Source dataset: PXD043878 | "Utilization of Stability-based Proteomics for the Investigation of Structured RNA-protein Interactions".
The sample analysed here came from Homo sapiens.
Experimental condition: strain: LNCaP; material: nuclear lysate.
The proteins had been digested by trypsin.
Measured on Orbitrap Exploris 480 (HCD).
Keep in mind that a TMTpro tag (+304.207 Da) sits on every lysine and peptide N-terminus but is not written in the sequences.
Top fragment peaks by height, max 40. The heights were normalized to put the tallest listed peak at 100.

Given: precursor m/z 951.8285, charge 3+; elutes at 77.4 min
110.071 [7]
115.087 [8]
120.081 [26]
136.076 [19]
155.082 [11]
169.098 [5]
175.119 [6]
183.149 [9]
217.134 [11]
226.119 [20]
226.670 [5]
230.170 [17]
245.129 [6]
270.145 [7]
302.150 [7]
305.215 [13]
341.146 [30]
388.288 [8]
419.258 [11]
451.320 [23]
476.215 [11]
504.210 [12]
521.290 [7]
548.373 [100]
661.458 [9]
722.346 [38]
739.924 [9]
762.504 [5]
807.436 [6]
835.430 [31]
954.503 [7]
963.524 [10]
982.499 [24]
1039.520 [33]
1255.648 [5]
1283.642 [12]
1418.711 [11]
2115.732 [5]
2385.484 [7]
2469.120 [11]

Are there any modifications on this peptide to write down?
No modification to report.

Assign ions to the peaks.
451.320 y1, 548.373 y2, 661.458 y3, 762.504 y4, 419.258 b1, 722.346 b4, 835.430 b5, 982.499 b6, 1039.520 b7, 1283.642 b9, 807.436 a5, 954.503 a6, 1255.648 a9, 155.082 int. GP, 217.134 int. PF-CO, 226.119 int. PQ, 245.129 int. PF, 302.150 int. FGP, 341.146 int. PQD, 504.210 int. YPQD, 120.081 immonium F, 136.076 immonium Y, 305.215 tag ion

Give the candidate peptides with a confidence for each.
1) NMGDLFGPFYPQDYAATLPK [confident, 99%]

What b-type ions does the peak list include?
b1, b4, b5, b6, b7 and b9.